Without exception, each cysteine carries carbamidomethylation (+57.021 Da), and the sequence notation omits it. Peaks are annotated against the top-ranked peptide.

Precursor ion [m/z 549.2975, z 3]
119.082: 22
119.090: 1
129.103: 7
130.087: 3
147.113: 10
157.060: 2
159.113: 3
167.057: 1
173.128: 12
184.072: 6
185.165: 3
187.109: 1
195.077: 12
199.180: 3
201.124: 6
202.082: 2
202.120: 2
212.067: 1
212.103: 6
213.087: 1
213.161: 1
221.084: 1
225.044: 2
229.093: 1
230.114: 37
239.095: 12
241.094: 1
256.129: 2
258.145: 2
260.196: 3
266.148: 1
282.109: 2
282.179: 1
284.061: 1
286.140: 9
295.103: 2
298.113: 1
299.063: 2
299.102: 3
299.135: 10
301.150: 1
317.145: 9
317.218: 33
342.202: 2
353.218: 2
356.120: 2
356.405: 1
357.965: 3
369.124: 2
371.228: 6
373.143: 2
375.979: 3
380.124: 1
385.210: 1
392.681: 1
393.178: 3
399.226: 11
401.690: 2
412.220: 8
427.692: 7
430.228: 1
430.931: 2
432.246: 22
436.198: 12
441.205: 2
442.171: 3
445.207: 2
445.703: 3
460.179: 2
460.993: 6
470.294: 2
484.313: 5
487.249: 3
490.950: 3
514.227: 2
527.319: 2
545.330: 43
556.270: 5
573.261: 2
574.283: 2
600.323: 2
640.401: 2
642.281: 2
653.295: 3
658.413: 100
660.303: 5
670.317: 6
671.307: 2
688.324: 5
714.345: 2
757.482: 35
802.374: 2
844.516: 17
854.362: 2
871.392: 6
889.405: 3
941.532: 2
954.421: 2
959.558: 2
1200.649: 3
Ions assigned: 147.113 is y1 +K | 260.196 is y2 +L | 317.218 is y3 +G | 159.113 is y3++ | 432.246 is y4 +D | 545.330 is y5 +L | 658.413 is y6 +I | 757.482 is y7 +V | 844.516 is y8 +S | 230.114 is b2 +TQ | 317.145 is b3 +S | 430.228 is b4 +L | 487.249 is b5 +G | 574.283 is b6 +S | 688.324 is b7 +N | 802.374 is b8 +N | 889.405 is b9 +S | 129.103 is y1-H2O | 130.087 is y1-NH3 | 527.319 is y5-H2O | 640.401 is y6-H2O | 941.532 is y9-NH3 | 600.323 is y12-NH3++ | 212.103 is b2-H2O | 213.087 is b2-NH3 | 299.135 is b3-H2O | 412.220 is b4-H2O | 556.270 is b6-H2O | 670.317 is b7-H2O | 671.307 is b7-NH3 | 871.392 is b9-H2O | 202.120 is a2 | 173.128 is int(SL-CO) | 184.072 is int(SN-H2O) | 185.165 is int(VI-CO) | 187.109 is int(SV) | 201.124 is int(SL) | 202.082 is int(SN) | 213.161 is int(VI) | 229.093 is int(NN) | 258.145 is int(SLG) | 286.140 is int(LDG) | 301.150 is int(NSV) | 342.202 is int(ILD) | 399.226 is int(ILDG)
Putative IDs: {"TQSLGSNNSVILDGLK": "99%"}
Calculated mass: 1644.8683 Da
Bond coverage: 14 of 15
Protein match: Storkhead-box protein 1 (STOX1, Q6ZVD7)
Protein positions: 942-957
Measured neutral mass: 1644.871 Da
Stretches of unproven order: T1-Q2

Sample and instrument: Organism: Homo sapiens. Digestion of the proteins employed trypsin. Fragmentation technique: HCD.